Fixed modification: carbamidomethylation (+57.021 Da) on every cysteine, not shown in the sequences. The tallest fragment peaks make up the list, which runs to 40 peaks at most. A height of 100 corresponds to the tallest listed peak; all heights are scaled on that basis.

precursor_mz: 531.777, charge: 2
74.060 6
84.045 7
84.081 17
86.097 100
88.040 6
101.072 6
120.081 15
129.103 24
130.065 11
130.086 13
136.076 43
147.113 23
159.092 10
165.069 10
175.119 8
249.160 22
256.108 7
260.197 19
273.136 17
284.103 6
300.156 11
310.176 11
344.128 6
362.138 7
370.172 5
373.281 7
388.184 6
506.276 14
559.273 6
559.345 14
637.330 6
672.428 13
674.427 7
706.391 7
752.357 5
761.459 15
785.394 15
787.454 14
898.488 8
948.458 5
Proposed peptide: M(+15.99)QDIGELLK
Estimated confidence: 0.99
Lower-ranked matches: nothing close
PTMs: oxidation on M1 | Explained intensity: 51% | Bonds covered: 6 of 8 | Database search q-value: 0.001 | From protein: Helix-turn-helix domain-containing protein (FUT82_16235, A0A0B7H1F1) | Residues: 1-9 | Order not fixed by the main ion series: M1-Q2, G5-E6
Annotated peaks:
- y1, 147.113
- y2, 260.197
- y3, 373.281
- y5, 559.345
- y6, 672.428
- y7, 787.454
- y1-H2O, 129.103
- y1-NH3, 130.086
- y8-NH3, 898.488
- internal IGE, 300.156
- E-H2O immonium, 84.045
- K-NH3 immonium, 84.081
- L/I immonium, 86.097
- D immonium, 88.040
- Q immonium, 101.072

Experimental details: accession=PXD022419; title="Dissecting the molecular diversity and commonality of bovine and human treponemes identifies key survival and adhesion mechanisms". Sample details: organism: Treponema phagedenis; material: cell pellet. Cleaved with trypsin. Instrument = Q Exactive.